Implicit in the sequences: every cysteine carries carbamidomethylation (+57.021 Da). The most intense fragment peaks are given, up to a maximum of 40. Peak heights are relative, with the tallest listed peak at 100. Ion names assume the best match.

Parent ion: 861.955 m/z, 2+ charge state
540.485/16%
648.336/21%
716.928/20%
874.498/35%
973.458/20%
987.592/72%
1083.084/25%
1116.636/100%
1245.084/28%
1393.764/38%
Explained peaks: 648.336 (y5), 874.498 (y7), 987.592 (y8), 1116.636 (y9)
Interpretation: SIENYEILLDSLWK - probable, 90%
Share of listed intensity explained: 61%; Bonds covered: 4 of 13; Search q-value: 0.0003; Residues whose order the peaks leave open: S1-Y5, D10-K14

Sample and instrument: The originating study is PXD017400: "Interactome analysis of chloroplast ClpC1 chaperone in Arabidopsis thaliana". Organism(s): Arabidopsis thaliana. Experimental condition: material: rosette leaf, StrepTactin affinity eluate. Enzymatic digestion was performed using trypsin. The mass spectrometer used for acquisition was Q Exactive.